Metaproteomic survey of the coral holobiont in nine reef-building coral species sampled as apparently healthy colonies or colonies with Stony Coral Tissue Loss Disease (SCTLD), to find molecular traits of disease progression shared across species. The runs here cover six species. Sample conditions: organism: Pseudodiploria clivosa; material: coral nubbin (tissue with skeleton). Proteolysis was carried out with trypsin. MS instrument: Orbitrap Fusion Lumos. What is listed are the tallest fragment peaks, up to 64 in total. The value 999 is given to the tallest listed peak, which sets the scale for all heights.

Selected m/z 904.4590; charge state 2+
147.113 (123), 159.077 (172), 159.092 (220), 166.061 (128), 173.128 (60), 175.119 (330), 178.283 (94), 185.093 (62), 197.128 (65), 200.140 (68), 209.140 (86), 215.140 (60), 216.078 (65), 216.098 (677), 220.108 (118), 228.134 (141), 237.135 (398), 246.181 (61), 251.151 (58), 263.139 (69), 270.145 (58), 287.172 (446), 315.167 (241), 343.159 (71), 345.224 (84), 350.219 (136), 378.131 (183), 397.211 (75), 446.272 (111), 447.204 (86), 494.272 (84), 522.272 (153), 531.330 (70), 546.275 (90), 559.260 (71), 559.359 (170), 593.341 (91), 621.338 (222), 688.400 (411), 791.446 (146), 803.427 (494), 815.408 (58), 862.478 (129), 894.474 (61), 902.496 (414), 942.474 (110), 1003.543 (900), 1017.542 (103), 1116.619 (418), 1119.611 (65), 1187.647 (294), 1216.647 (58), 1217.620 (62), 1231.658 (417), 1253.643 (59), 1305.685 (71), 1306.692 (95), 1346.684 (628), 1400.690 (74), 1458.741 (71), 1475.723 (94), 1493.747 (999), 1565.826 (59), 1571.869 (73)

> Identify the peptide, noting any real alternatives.
- SAGVFDDLTVDEITAVR	high, 99%

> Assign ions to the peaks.
| m/z | ion |
|---|---|
| 159.08 | b2 |
| 175.12 | y1 |
| 197.13 | internal-LT-H2O |
| 215.14 | internal-LT |
| 216.10 | b3 |
| 228.13 | internal-AGV |
| 287.17 | a4 |
| 315.17 | b4 |
| 345.22 | y3 |
| 378.13 | internal-FDD |
| 446.27 | y4 |
| 559.36 | y5 |
| 688.40 | y6 |
| 803.43 | y7 |
| 902.50 | y8 |
| 1003.54 | y9 |
| 1116.62 | y10 |
| 1231.66 | y11 |
| 1346.68 | y12 |
| 1493.75 | y13 |

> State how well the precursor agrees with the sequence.
Compared with the calculated m/z (904.4573), the error amounts to +1.9 ppm.